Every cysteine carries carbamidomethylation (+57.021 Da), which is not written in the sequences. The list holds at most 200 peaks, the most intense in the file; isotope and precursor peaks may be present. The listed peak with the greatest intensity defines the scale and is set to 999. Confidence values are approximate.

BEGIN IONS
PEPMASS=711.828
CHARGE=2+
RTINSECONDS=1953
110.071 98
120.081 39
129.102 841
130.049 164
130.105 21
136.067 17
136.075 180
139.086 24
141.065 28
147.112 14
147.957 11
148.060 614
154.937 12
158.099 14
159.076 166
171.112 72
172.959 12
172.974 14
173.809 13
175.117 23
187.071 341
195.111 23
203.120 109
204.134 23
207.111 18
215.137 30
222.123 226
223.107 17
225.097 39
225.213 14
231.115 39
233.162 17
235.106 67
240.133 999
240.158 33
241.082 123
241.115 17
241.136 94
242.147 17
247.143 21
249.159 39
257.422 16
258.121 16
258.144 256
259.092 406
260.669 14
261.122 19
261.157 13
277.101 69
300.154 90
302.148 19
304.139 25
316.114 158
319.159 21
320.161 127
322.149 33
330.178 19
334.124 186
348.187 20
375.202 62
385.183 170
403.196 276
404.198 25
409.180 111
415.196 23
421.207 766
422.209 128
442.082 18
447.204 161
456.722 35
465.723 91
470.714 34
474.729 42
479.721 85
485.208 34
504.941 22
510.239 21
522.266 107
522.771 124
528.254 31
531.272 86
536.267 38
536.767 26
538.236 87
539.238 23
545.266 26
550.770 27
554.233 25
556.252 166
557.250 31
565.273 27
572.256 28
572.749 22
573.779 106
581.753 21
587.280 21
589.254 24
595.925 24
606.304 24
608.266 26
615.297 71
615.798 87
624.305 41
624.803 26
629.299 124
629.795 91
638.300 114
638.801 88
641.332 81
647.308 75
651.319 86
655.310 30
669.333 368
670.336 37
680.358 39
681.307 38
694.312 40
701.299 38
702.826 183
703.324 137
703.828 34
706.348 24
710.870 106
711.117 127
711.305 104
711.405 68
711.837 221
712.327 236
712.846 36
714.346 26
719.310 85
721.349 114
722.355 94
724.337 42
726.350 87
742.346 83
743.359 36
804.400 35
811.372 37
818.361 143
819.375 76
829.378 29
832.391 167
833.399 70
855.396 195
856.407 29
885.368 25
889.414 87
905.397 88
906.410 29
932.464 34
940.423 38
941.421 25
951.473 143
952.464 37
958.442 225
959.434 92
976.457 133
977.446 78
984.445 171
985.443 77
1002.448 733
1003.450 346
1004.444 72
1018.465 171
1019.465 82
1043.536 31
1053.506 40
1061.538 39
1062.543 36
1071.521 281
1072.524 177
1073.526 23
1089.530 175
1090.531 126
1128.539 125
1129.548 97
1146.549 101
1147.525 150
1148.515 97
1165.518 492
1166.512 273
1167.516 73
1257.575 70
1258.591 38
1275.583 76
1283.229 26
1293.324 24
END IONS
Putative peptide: EKYPSHSFIGEE
Certainty: 0.99
Formula: C64H91N15O22; Calculated mass: 1421.6463 Da; Matched intensity: 62%; Backbone bonds with an ion: 11 of 11; From protein: Inositol monophosphatase 1 (IMPA1, P29218); Measured neutral mass: 1421.641 Da
Marked peaks: imm. H 110.071, imm. F 120.081, y1-H2O 130.049, imm. Y 136.075, y1 148.060, int. GE-CO 159.076, int. IG 171.112, int. GE 187.071, int. SF-CO 207.111, int. SH 225.097, int. FI-CO 233.162, int. SF 235.106, b2-H2O 240.133, b2-NH3 241.115, b2 258.144, y2-H2O 259.092, int. YP 261.122, int. FI 261.157, y2 277.101, int. IGE 300.154, int. PSH-H2O 304.139, y3-H2O 316.114, int. PSH 322.149, int. SFI-H2O 330.178, y3 334.124, int. SFI 348.187, b3-H2O 403.196, b3-H2O iso1 404.198, int. PSHS 409.180, b7++ 415.196, b3 421.207, b3 iso1 422.209, y4 447.204, b8-H2O++ 479.721, b9-H2O++ 536.267, b9-H2O++ iso1 536.767, b9++ 545.266, int. PSHSF 556.252, int. PSHSF iso1 557.250, b10-NH3++ 565.273, b10++ 573.779, b5-H2O 587.280, b11-H2O++ 629.299, b11-H2O++ iso1 629.795, b11++ 638.300, b11++ iso1 638.801, y11++ 647.308, int. PSHSFI 669.333, int. PSHSFI iso1 670.336, y6 681.307, p-H2O++ 702.826, p-H2O++ iso1 703.324, p-H2O++ iso2 703.828, b6-H2O 724.337, b6 742.346, b7-H2O 811.372, y7 818.361, b7 829.378, y8 905.397, b8-H2O 958.442, b8 976.457, y9-H2O 984.445, y9-H2O iso1 985.443, y9 1002.448, y9 iso1 1003.450, a9 1061.538, a9 iso1 1062.543, b9-H2O 1071.521, b9-H2O iso1 1072.524, b9-H2O iso2 1073.526, b9 1089.530, b9 iso1 1090.531, b10-H2O 1128.539, b10-H2O iso1 1129.548, b10 1146.549, y10 1165.518, y10 iso1 1166.512, y10 iso2 1167.516, b11-H2O 1257.575, b11 1275.583

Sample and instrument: Taxonomy: Homo sapiens. Fragmentation was done with HCD.